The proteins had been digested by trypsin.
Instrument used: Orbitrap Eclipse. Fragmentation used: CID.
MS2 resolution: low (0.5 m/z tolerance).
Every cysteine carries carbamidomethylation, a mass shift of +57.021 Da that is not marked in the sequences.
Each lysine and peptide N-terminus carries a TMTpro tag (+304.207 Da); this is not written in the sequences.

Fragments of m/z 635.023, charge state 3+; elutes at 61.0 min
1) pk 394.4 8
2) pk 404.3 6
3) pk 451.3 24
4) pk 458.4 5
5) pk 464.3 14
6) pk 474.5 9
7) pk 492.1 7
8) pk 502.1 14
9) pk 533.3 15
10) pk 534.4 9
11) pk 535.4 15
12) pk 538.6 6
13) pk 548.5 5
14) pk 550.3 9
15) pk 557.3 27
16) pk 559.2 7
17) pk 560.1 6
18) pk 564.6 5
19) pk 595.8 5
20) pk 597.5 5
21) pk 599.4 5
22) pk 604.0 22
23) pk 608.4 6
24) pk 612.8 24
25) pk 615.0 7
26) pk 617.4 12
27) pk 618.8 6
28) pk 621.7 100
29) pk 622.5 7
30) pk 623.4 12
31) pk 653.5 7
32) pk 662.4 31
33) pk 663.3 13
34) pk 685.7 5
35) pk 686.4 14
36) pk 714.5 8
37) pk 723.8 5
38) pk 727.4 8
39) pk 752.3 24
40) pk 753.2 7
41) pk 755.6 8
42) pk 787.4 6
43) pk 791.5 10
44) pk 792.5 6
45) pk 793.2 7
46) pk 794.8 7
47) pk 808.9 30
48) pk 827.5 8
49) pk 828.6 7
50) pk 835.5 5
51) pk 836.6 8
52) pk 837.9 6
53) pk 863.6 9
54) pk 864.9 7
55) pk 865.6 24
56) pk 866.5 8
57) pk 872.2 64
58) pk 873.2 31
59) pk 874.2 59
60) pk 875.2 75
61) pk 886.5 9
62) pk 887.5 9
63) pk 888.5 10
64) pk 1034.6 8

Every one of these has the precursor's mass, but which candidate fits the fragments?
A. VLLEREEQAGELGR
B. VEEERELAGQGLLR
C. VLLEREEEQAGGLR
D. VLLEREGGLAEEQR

Best fit: B

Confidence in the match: 99%
Peak identities: [(621.7, "y11++"), (662.4, "b3"), (808.9, "b12++"), (557.3, "y10++"), (752.3, "b11++"), (533.3, "b2"), (663.3, "b3 M+1"), (791.5, "b4"), (474.5, "b5++"), (714.5, "y7"), (827.5, "y8"), (792.5, "b4 M+1"), (404.3, "b1"), (458.4, "y4")]